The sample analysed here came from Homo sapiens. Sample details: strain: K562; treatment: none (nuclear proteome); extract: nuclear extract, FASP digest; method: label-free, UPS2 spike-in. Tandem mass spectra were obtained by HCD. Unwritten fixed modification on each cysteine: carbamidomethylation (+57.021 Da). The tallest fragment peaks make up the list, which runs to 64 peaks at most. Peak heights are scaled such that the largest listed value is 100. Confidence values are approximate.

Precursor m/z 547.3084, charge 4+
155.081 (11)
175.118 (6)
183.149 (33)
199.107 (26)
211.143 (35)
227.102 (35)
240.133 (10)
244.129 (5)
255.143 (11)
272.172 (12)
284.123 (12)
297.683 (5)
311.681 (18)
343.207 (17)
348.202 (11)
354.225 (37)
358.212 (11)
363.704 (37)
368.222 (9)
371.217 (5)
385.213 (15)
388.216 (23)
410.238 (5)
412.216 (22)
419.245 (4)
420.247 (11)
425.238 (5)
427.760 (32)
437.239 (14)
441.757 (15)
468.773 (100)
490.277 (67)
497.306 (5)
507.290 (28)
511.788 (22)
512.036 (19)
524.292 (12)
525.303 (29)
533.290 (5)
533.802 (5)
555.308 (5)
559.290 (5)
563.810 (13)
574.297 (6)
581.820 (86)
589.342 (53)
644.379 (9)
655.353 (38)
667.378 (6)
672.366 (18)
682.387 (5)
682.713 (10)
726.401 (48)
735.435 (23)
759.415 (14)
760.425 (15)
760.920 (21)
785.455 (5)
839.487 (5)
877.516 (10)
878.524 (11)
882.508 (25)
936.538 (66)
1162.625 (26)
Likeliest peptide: AAPGEKLPLFPEPLHVFAPR (prob. 99%)
PTMs: none
Formula: C105H160N26O25
Calculated monoisotopic mass: 2185.2048 Da
Share of listed intensity explained: 76%
Cleavages seen: 14 of 19
Protein: DNA (cytosine-5)-methyltransferase 1 (DNMT1, P26358)
Protein's organism: Homo sapiens
Observed mass: 2185.204 Da
Order not shown by the fragments: G4-L7, P8-L9
Annotated peaks: 468.773 [y8^2+] | 581.820 [y10^2+] | 490.277 [y4] | 936.538 [y8] | 589.342 [y5] | 726.401 [y6] | 655.353 [y11^2+] | 363.704 [y6^2+] | 227.102 [PE internal] | 211.143 [LP internal] | 183.149 [LP-28 internal] | 525.303 [PGEKL internal] | 507.290 [y13^3+] | 1162.625 [y10] | 199.107 [PE-28 internal] | 388.216 [y10^3+] | 511.788 [y18^4+] | 412.216 [PGEK internal] | 760.920 [y13^2+ isotope] | 512.036 [y18^4+ isotope] | 343.207 [y3] | 760.425 [y13^2+] | 437.239 [y11^3+] | 284.123 [PGE internal] | 272.172 [y2] | 524.292 [y9-18^2+] | 348.202 [PLH internal] | 420.247 [y7^2+] | 255.143 [y2-17] | 358.212 [PLF internal] | 155.081 [PG internal] | 240.133 [b3] | 877.516 [b9] | 574.297 [PEPLH internal] | 667.378 [b7] | 175.118 [y1] | 839.487 [y7] | 533.290 [y9^2+]